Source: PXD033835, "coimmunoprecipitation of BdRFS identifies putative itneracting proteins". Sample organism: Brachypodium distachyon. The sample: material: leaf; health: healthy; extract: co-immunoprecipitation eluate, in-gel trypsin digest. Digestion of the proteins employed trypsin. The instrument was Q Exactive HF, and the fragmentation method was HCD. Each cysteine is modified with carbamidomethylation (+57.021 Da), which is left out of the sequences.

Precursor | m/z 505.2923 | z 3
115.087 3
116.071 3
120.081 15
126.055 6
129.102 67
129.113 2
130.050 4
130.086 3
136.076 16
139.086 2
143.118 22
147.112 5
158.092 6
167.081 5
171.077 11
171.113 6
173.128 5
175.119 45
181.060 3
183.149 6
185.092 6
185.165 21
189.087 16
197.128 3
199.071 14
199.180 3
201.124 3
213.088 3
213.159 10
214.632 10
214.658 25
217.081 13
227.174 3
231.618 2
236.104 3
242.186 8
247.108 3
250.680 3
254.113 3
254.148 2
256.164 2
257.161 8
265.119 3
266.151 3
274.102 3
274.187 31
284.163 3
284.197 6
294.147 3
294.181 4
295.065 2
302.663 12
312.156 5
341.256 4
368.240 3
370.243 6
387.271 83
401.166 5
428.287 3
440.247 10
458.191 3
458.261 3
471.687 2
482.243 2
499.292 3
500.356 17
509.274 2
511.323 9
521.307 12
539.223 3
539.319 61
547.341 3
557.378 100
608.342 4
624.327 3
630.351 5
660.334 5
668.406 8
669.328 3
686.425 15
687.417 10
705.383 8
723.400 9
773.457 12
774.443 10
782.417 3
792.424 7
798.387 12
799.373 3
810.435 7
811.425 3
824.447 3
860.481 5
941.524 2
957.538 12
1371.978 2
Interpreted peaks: 129.113 imm. R, 143.118 int GI-CO, 158.092 y1-NH3, 167.081 int PS-H2O, 171.113 int GI, 173.128 int SL-CO, 175.119 y1, 185.092 int PS, 185.165 int LV-CO, 189.087 a2, 197.128 int VP, 199.071 b2-H2O, 199.180 int IL-CO, 201.124 int SL, 213.159 int LV, 217.081 b2, 227.174 int IL, 242.186 int LK, 250.680 y4^2+, 257.161 y2-NH3, 266.151 int VPS-H2O, 274.102 int SEG, 274.187 y2, 284.163 int VPS, 284.197 int GIL, 312.156 b3-H2O, 341.256 int LKV, 370.243 y3-NH3, 387.271 y3, 401.166 int PSSE, 428.287 int SLKV, 440.247 b4-H2O, 458.191 int PSSEG, 458.261 b4, 499.292 precursor-H2O^3+, 500.356 y4, 539.319 b5-H2O, 557.378 y5, 668.406 y6-H2O, 686.425 y6, 723.400 b7-H2O, 773.457 y7, 810.435 b8-H2O, 811.425 b8-NH3, 860.481 y8, 957.538 y9
Candidate: ESLKVPSSEGILVR
Assignment confidence: 99%
Calculated mass: 1512.8512 Da
Precursor mass error: +2.6 ppm
Explained intensity: 65%
From protein: PDZ domain-containing protein (LOC100838681, A0A0Q3J471)
Protein positions: 325-338
Species: Brachypodium distachyon